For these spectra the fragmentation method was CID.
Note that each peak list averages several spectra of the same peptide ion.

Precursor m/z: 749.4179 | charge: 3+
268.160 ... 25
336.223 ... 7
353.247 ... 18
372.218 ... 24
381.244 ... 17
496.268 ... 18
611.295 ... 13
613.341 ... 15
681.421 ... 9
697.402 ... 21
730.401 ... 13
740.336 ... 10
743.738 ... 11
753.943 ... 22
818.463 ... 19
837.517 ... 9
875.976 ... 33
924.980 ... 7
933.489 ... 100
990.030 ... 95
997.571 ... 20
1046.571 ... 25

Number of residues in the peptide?
Residues: 21.

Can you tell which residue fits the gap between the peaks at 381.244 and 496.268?
The gap amounts to 115.024; the matching residue is aspartate (D) at residue mass 115.027.

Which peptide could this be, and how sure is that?
#1 GPILDDEINETIVRPLVPGAK (firm, 99%)

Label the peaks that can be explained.
b3+ (268.160) | a4+ (353.247) | y4+ (372.218) | b4+ (381.244) | b5+ (496.268) | b6+ (611.295) | y7+ (681.421) | y13++ (697.402) | y20+++ (730.401) | b7+ (740.336) | precursor-NH3+++ (743.738) | y14++ (753.943) | y15++ (818.463) | y8+ (837.517) | y16++ (875.976) | y17-NH3++ (924.980) | y17++ (933.489) | y18++ (990.030) | y19++ (1046.571)